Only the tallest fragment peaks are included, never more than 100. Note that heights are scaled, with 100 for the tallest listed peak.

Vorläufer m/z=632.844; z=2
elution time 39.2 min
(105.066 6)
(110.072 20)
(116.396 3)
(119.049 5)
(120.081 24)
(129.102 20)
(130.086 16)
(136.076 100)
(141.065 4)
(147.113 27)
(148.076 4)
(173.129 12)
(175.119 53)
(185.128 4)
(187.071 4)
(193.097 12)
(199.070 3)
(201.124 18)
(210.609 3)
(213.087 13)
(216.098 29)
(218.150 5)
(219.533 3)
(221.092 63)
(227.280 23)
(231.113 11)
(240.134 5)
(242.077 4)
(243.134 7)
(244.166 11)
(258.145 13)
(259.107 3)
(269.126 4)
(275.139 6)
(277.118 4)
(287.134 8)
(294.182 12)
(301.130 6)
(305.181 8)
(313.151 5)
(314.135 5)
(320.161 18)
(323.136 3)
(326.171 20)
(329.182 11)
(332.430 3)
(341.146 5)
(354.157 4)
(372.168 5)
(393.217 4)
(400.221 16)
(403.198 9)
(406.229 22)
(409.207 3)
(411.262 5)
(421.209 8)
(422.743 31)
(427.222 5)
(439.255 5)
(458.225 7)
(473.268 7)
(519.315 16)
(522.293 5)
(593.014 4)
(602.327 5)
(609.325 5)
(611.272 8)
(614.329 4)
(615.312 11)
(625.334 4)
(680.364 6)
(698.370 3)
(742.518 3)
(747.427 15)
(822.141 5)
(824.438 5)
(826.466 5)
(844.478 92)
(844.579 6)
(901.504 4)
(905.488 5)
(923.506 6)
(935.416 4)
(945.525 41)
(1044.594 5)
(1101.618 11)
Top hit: YGVTPDILTSAK
Probability: 99%
Modifications: none; Bond coverage: 10 of 11; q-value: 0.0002; Measured neutral mass: 1263.673 Da; Cleavage: one end was not made by the enzyme; Residues the ladder does not order: D6-I7
Interpreted peaks:
- 147.113: y1
- 218.150: y2
- 305.181: y3
- 406.229: y4
- 519.315: y5
- 747.427: y7
- 844.478: y8
- 422.743: y8^2+
- 945.525: y9
- 473.268: y9^2+
- 1044.594: y10
- 1101.618: y11
- 221.092: b2
- 320.161: b3
- 421.209: b4
- 129.102: y1-H2O
- 130.086: y1-NH3
- 201.124: y2-NH3
- 826.466: y8-H2O
- 403.198: b4-H2O
- 193.097: a2
- 393.217: a4
- 213.087: internal PD
- 240.134: internal GVT-H2O
- 258.145: internal GVT
- 314.135: internal TPD
- 326.171: internal PDI
- 427.222: internal TPDI
- 439.255: internal PDIL
- 136.076: Imm-Y

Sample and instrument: Digestion: trypsin. Fragmentation type: HCD.